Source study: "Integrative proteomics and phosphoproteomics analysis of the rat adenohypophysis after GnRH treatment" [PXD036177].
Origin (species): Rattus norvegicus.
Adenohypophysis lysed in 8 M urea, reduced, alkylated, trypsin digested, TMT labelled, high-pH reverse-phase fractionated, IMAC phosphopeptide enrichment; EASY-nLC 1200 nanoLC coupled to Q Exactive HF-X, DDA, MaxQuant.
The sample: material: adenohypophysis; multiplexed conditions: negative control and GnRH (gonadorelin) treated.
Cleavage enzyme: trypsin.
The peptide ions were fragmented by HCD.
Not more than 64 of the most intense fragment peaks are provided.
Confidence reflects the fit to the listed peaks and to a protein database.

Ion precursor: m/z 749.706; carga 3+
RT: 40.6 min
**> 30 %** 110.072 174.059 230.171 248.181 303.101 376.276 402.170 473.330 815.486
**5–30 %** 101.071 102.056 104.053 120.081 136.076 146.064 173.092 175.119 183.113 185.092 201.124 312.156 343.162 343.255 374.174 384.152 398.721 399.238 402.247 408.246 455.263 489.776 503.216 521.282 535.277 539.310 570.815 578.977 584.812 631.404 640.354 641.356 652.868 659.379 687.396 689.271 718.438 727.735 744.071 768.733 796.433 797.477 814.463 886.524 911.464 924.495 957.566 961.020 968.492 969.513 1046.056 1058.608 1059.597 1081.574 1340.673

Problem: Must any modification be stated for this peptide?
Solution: Yes, the following: acetylation on the N-terminus and a TMT 6/10/11-plex tag on K20.

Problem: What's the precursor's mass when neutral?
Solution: Neutral mass: 2246.096 Da; formula: (m/z − 1.00728) × 3.

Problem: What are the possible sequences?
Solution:
#1 (ac)-MEVTDSAQDAVTAAPSGTPK(tmt) (prob. 0.99)

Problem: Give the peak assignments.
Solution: 815.486: y6 | 473.330: y2 | 303.101: b2 | 174.059: b1 | 230.171: whole tag | 376.276: y1 | 402.170: b3 | 102.056: Imm-E | 886.524: y7 | 408.246: y6^2 | 503.216: b4 | 797.477: y6-H2O | 631.404: y4 | 146.064: a1 | 718.438: y5 | 1058.608: y9 | 201.124: internal VT | 399.238: y6-H2O^2 | 374.174: a3 | 343.162: internal PSGT | 183.113: internal VT-H2O | 104.053: Imm-M | 101.071: Imm-Q | 957.566: y8 | 173.092: internal TA | 185.092: internal PS

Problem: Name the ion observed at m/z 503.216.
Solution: Peak at m/z 503.216, assigned b4: the first 4 residues (MEVT), charge 1+.

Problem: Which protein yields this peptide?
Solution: GRIP and coiled-coil domain-containing protein 2 (Gcc2, A0A0H2UH94), residues 1 to 20.